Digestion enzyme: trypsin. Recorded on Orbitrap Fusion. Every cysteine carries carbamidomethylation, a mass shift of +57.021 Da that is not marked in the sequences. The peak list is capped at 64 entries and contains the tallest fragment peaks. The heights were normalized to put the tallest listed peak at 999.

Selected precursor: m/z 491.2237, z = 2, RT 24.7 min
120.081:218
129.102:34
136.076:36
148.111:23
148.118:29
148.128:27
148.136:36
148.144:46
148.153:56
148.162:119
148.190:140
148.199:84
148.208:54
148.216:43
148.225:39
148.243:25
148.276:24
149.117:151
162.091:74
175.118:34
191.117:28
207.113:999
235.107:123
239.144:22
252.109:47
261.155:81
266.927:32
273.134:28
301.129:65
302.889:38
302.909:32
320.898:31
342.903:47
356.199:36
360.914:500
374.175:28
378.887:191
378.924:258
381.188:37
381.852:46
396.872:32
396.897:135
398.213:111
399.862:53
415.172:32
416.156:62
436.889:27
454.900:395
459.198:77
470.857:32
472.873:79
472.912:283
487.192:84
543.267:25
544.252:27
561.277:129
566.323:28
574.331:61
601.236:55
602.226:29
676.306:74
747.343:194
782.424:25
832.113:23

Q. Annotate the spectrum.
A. y(2) +NK at 261.155; y(3) +H at 398.213; y(4) +Y at 561.277; y(5) +D at 676.306; y(6) +A at 747.343; y(6)^2 at 374.175; b(2) +SF at 235.107; y(1)-18 at 129.102; y(3)-17 at 381.188; y(4)-18 at 543.267; y(4)-17 at 544.252; a(2) at 207.113; internal YHN at 415.172; internal DYH at 416.156; internal ADYH at 487.192; imm(F) at 120.081; imm(Y) at 136.076

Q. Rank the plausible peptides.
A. SFADYHNK
P(correct): 98%

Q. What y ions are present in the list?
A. y2, y3, y4, y5 and y6.

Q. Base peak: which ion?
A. m/z 207.113 is labelled a(2), which refers to the first 2 residues (SF), charge 1+, minus CO.